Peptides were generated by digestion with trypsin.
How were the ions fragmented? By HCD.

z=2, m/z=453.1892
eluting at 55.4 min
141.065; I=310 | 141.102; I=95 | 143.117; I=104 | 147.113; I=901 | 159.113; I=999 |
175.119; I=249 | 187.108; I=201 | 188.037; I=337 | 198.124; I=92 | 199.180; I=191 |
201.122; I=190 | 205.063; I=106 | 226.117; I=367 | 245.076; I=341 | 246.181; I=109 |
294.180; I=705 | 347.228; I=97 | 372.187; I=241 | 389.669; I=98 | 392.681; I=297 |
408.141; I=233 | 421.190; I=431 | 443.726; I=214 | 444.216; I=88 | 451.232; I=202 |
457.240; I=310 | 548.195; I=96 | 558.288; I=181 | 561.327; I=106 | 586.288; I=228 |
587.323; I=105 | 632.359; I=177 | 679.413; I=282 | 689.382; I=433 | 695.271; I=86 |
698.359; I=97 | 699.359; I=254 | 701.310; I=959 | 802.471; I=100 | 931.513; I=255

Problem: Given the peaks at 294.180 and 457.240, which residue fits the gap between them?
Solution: That is a gap of 163.060, so it matches tyrosine (Y) (residue mass 163.063).

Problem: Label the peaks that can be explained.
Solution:
* 147.113 = y(1)
* 294.180 = y(2)
* 457.240 = y(3)
* 586.288 = y(4)
* 701.310 = y(5)
* 205.063 = b(2)
* 141.065 = b(2)-CH4SO
* 548.195 = b(5)-CH4SO
* 421.190 = precursor-CH4SO 2+
* 408.141 = int DEY

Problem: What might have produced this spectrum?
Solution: GM[Oxidation]DEYFK
Est. probability: 0.99
Other possibilities: none close

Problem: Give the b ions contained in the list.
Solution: b2.

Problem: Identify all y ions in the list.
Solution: y1, y2, y3, y4 and y5.